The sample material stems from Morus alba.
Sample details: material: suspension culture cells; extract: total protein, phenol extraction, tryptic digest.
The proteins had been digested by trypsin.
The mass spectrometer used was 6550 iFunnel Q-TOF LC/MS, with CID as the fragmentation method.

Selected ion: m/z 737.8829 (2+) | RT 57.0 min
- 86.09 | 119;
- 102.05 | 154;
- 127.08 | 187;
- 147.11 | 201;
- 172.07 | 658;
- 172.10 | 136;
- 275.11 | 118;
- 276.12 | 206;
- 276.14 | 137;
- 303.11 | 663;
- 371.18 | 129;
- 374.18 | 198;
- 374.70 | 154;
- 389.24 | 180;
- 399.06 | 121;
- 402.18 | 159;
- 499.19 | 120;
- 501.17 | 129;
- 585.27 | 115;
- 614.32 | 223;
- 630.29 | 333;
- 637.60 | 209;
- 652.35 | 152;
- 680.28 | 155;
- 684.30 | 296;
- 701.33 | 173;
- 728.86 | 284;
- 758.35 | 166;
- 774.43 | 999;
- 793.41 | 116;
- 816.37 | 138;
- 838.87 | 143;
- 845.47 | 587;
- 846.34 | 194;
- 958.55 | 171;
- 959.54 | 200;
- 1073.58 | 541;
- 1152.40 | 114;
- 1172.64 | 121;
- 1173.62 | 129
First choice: GNMVDIAGTQVEIK
Conf.: very high, 99%
Precursor mass error: +1.0 ppm | Share of listed intensity explained: 60% | From protein: Heterogeneous nuclear ribonucleoprotein 27C (L484_014869, W9S209) | Observed mass: 1473.751 Da | Order not fixed by the main ion series: G1-N2, T9-V11, E12-K14
Fragment annotation:
imm L/I: 86.09
b_2: 172.07
b_3: 303.11
a_4: 374.18
y_3: 389.24
b_4: 402.18
b_5-H2O: 499.19
b_6: 630.29
y_12(2+): 652.35
b_7-NH3: 684.30
b_7: 701.33
b_8: 758.35
y_7: 774.43
y_8: 845.47
y_9: 958.55
y_10: 1073.58
y_11: 1172.64